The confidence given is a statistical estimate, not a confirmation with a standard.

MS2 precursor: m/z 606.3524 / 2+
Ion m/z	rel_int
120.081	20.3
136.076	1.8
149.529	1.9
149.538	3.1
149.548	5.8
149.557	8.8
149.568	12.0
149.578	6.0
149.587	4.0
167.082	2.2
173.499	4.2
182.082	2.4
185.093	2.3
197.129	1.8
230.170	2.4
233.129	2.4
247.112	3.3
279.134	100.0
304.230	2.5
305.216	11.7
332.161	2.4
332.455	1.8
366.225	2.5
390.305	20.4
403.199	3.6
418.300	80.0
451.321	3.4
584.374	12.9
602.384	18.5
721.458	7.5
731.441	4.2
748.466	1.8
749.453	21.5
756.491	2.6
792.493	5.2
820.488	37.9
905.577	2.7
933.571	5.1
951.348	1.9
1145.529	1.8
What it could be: {"[TMTpro]-LPSFAIPY": "99%"}
PTMs: a TMTpro tag on the N-terminus
Monoisotopic mass: 1210.6923 Da
Bonds covered: 6 of 7
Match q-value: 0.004
Protein: Mediator of RNA polymerase II transcription subunit 14 (Med14, A2ABV5)
Species: Mus musculus
Peptide ends: one end was not made by the enzyme
Assigned peaks: 279.13 (y2), 418.30 (b1), 820.49 (b5), 749.45 (b4), 390.31 (a1), 120.08 (imm F), 602.38 (b3), 584.37 (b3-H2O), 305.22 (whole tag), 721.46 (a4), 792.49 (a5), 933.57 (b6), 731.44 (b4-H2O), 403.20 (internal PSFA), 905.58 (a6), 332.16 (internal PSF), 182.08 (y1), 185.09 (internal PS), 167.08 (internal PS-H2O), 136.08 (imm Y)

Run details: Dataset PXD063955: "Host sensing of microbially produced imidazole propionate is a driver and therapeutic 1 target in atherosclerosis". This one is from Mus musculus. Cleaved with trypsin. These are HCD spectra acquired on Orbitrap Fusion.